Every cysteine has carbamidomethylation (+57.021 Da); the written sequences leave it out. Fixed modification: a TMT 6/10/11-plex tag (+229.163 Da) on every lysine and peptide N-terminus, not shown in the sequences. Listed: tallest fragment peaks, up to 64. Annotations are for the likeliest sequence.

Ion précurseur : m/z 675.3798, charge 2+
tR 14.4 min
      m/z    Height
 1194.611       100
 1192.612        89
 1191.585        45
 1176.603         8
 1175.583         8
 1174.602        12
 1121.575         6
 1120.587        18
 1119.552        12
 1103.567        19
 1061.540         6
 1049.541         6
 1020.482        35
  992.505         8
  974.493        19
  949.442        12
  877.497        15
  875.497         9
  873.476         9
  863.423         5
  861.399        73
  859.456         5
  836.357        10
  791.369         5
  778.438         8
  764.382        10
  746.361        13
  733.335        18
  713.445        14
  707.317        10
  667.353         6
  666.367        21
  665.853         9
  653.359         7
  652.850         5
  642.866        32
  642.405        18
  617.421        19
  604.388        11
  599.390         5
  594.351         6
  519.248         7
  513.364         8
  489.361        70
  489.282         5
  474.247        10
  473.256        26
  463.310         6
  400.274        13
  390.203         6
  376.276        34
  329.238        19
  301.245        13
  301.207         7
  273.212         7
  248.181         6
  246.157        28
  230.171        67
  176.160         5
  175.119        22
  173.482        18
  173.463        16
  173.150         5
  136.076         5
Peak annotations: 376.276 y1, 489.361 y2, 617.421 y4, 390.203 b1, 519.248 b2, 733.335 b4, 861.399 b6, 974.493 b7, 666.367 p-H2O++, 230.171 cleaved tag
Best hit: CEVDGAIK
Confidence: 95%
Chemical formula: C52[13C]8H102N12[15N]2O18S; Protein match: Eukaryotic translation initiation factor 3 subunit 7 (CHLRE_05g242300v5, A0A2K3DSI2); Position in protein: 367-374; Species: Chlamydomonas reinhardtii
Likely co-fragmented peptide: VALEACTQAR/2 at m/z 674.37, with 175.119 y1, 246.157 y2, 400.274 b2, 513.364 b3, 642.405 b4, 713.445 b5, 873.476 b6

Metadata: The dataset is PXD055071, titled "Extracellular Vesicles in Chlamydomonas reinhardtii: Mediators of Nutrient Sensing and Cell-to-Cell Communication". The sample derives from Chlamydomonas reinhardtii. The sample: material: extracellular vesicles from culture medium. The enzyme used for digestion was trypsin. The instrument in this experiment was Orbitrap Fusion; ions were fragmented by HCD.